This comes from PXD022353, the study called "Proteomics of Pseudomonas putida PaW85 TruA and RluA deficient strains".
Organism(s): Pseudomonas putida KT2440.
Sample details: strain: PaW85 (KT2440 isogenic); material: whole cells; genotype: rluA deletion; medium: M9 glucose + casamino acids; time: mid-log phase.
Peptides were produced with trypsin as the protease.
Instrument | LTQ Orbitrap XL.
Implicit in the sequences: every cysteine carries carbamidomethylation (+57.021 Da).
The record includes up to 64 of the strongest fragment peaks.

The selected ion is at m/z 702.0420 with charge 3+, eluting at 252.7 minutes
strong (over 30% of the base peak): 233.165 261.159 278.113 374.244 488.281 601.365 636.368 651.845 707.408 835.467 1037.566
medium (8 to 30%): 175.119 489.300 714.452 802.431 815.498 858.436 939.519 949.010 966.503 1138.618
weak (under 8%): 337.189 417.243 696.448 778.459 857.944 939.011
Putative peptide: LFLLADEPPAAMGAAFSAALK - 90%
Formula: C98H154N22O27S
Bond coverage: 8 of 20
From protein: Transcriptional regulator, AraC family (PP_4482, Q88EI1)
Precursor neutral mass: 2103.104 Da
Fragment annotation: 233.165 -> a2, 261.159 -> b2, 337.189 -> internal PPAA, 374.244 -> b3, 489.300 -> y5, 636.368 -> y6, 651.845 -> y14 2+, 707.408 -> y7, 802.431 -> b7, 835.467 -> y9, 966.503 -> y10, 1138.618 -> b11